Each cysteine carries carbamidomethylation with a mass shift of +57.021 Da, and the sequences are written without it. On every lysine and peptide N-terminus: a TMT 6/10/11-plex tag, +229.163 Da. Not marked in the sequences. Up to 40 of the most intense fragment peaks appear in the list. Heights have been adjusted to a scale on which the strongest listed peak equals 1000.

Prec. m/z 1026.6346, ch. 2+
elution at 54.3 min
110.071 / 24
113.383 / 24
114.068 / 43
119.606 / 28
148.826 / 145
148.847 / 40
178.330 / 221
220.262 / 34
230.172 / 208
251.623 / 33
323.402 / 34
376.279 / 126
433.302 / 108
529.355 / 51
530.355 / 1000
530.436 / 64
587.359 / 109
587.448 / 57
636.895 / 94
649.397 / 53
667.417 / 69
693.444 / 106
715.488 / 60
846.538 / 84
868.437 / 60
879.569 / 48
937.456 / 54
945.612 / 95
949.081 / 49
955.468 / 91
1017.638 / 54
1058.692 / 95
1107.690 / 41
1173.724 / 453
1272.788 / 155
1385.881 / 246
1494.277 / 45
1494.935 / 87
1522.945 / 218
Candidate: KQMVIDVLHPGK (99%)
Matched intensity: 76% | Bonds covered: 10 of 11 | Order not shown by the fragments: K1-Q2
Annotated peaks:
110.071 / 24 = Imm-H
113.383 / 24 = unassigned
114.068 / 43 = unassigned
119.606 / 28 = unassigned
148.826 / 145 = unassigned
148.847 / 40 = unassigned
178.330 / 221 = unassigned
220.262 / 34 = unassigned
230.172 / 208 = cleaved tag
251.623 / 33 = unassigned
323.402 / 34 = unassigned
376.279 / 126 = y1
433.302 / 108 = y2
529.355 / 51 = unassigned
530.355 / 1000 = y3
530.436 / 64 = unassigned
587.359 / 109 = b6++
587.448 / 57 = unassigned
636.895 / 94 = b7++
649.397 / 53 = unassigned
667.417 / 69 = y4
693.444 / 106 = b8++
715.488 / 60 = b2
846.538 / 84 = b3
868.437 / 60 = unassigned
879.569 / 48 = y6
937.456 / 54 = unassigned
945.612 / 95 = b4
949.081 / 49 = unassigned
955.468 / 91 = unassigned
1017.638 / 54 = precursor-H2O++
1058.692 / 95 = b5
1107.690 / 41 = y8
1173.724 / 453 = b6
1272.788 / 155 = b7
1385.881 / 246 = b8
1494.277 / 45 = unassigned
1494.935 / 87 = a9
1522.945 / 218 = b9

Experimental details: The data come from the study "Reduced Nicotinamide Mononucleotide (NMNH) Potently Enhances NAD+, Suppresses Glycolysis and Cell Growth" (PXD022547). Sample origin: Homo sapiens. Experimental condition: material: cultured cells. Proteins were proteolysed with trypsin. Instrument and fragmentation method: Orbitrap Fusion Lumos, HCD.